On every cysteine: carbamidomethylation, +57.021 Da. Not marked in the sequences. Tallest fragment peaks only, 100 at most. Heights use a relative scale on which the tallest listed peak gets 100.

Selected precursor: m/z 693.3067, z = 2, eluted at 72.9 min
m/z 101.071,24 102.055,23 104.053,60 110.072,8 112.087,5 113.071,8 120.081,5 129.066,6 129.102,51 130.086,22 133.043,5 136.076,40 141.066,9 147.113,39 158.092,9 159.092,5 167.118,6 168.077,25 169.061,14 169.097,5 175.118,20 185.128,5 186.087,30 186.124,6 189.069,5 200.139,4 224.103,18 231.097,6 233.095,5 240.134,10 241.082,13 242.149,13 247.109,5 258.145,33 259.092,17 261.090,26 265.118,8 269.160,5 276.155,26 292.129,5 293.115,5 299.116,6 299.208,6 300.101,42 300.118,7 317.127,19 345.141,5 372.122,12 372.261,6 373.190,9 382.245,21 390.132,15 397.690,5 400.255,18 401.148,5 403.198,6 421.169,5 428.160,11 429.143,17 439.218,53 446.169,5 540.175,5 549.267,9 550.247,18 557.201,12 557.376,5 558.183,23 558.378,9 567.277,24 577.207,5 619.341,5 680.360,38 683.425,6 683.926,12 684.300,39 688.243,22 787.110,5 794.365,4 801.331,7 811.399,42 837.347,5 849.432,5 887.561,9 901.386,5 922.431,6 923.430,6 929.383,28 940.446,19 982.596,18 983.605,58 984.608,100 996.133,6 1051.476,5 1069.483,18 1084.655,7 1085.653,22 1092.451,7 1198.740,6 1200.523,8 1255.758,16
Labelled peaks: 147.113 y1 +K, 276.155 y2 +E, 439.218 y3 +Y, 567.277 y4 +Q, 680.360 y5 +L, 811.399 y6 +M, 940.446 y7 +E, 1069.483 y8 +E, 1200.523 y9 +M, 186.087 b2 +QG, 317.127 b3 +M, 446.169 b4 +E, 129.102 y1-H2O, 130.086 y1-NH3, 258.145 y2-H2O, 549.267 y4-H2O, 550.247 y4-NH3, 397.690 y6-NH3 2+, 922.431 y7-H2O, 1051.476 y8-H2O, 168.077 b2-H2O, 169.061 b2-NH3, 299.116 b3-H2O, 300.101 b3-NH3, 428.160 b4-H2O, 429.143 b4-NH3, 557.201 b5-H2O, 558.183 b5-NH3, 688.243 b6-H2O, 801.331 b7-H2O, 929.383 b8-H2O, 1092.451 b9-H2O, 101.071 a1, 158.092 a2, 684.300 prec-H2O 2+, 189.069 internal GM, 231.097 internal EE-CO, 233.095 internal ME-CO, 241.082 internal EE-H2O, 242.149 internal LQ, 259.092 internal EE, 261.090 internal ME, 265.118 internal YE-CO, 292.129 internal QY, 293.115 internal YE, 372.122 internal MEE-H2O, 373.190 internal MLQ, 390.132 internal MEE, 421.169 internal QYE, 102.055 imm E, 104.053 imm M, 136.076 imm Y, 923.430 y7-H2O isotope
Likeliest peptide: QGMEEMLQYEK
Probability correct: 0.99
Runners-up: none close
Molecular formula: C58H92N14O21S2; Precursor mass error: -1.0 ppm; Share of listed intensity explained: 66%; Backbone bonds with an ion: 9 of 10; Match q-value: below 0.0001; Taxon: Dicentrarchus labrax

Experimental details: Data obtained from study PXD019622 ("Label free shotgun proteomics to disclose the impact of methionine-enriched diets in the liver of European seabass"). organism=Dicentrarchus labrax. The sample: material: liver; time: 85 days of feeding. The sample was digested using trypsin. Acquisition instrument: Q Exactive.